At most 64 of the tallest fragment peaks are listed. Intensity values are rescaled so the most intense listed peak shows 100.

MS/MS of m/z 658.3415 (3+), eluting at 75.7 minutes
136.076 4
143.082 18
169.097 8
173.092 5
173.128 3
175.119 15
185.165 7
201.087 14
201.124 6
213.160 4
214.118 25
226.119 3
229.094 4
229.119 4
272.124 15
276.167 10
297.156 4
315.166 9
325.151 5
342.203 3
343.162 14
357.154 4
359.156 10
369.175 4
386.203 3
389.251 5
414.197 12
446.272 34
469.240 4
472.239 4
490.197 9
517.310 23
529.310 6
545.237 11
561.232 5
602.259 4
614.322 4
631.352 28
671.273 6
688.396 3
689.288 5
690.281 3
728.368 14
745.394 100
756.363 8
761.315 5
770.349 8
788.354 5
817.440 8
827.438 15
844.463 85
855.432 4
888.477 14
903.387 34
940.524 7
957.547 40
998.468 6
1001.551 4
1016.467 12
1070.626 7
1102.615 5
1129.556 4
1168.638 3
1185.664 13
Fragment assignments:
mz,ion
175.119,y(1) +R
276.167,y(2) +T
389.251,y(3) +I
446.272,y(4) +G
517.310,y(5) +A
631.352,y(6) +N
745.394,y(7) +N
844.463,y(8) +V
957.547,y(9) +L
1070.626,y(10) +I
1185.664,y(11) +D
143.082,b(2) +AA
214.118,b(3) +A
343.162,b(4) +E
414.197,b(5) +A
545.237,b(6) +M
602.259,b(7) +G
689.288,b(8) +S
788.354,b(9) +V
903.387,b(10) +D
1016.467,b(11) +I
1129.556,b(12) +L
614.322,y(6)-17
728.368,y(7)-17
827.438,y(8)-17
940.524,y(9)-17
1168.638,y(11)-17
325.151,b(4)-18
770.349,b(9)-18
998.468,b(11)-18
386.203,a(5)
173.092,int(AE-28)
185.165,int(LV-28)
201.087,int(AE)
201.124,int(DI-28)
213.160,int(LV)
229.094,int(NN)
229.119,int(DI)
272.124,int(AAE)
342.203,int(DIL)
357.154,int(NNAG)
359.156,int(GSVD)
Top hit: AAAEAMGSVDILVNNAGITR
Match confidence: very high, 99%
Mods: none | Precursor mass error: -1.1 ppm | Explained intensity: 84% | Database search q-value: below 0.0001 | Source protein: 3-oxoacyl-[acyl-carrier-protein] reductase (Pden_1769, A1B2X2)
Apparently also in the isolation window: VNTLAEDLATLR (2+, m/z 658.36): b(3) 315.166, y(6) 688.396, y(7) 817.440, y(8) 888.477, y(10) 1102.615

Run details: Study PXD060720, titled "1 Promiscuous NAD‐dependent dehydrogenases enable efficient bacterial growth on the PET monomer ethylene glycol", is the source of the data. Organism(s): Paracoccus denitrificans SD1. The sample: material: cells. Enzymatic digestion was performed using trypsin. The instrument in this experiment was Orbitrap Exploris 480; ions were fragmented by HCD.